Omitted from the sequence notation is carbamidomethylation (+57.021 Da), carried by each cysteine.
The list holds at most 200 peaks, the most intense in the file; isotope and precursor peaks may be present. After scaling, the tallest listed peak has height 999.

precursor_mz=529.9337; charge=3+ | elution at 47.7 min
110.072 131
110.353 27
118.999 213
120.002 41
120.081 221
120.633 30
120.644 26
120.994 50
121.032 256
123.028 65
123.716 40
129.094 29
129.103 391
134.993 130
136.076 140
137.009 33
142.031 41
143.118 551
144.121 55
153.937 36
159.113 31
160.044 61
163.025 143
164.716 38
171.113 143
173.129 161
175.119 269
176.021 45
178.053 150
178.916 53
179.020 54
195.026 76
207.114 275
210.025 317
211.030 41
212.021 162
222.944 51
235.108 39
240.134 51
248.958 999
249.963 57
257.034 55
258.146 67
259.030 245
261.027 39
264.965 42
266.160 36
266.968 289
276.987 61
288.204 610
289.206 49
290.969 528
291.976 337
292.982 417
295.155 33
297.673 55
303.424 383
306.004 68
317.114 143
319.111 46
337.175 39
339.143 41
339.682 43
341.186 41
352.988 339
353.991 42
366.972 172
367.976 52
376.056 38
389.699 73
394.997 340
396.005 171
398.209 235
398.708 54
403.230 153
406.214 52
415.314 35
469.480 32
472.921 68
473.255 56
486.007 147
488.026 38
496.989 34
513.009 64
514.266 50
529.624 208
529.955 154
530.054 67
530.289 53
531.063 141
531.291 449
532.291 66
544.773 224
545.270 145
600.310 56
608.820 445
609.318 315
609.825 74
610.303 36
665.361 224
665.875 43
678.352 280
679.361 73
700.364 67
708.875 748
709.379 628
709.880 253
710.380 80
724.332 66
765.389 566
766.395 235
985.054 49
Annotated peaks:
y1 175.119
y2 288.204
y3 403.230
y5 678.352
y5++ 339.682
y6 765.389
b3 339.143
b7 724.332
y4-NH3 514.266
H immonium 110.072
F immonium 120.081
y2 iso1 289.206
y5 iso1 679.361
y6 iso1 766.395
Proposed peptides: {"NSHKEAGVSFQDLR": "very high"}
Stretches of unproven order: N1-H3, K4-G7, F10-Q11

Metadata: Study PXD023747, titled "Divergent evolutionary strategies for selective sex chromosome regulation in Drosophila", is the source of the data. Derived from Drosophila virilis. The sample: treatment: FLAG pull-down of MSL2vir-FLAG; extract: anti-FLAG affinity purification, on-bead tryptic digest. Digestion of the proteins employed trypsin. The peptide ions were fragmented by HCD; the mass spectrometer was Q Exactive HF.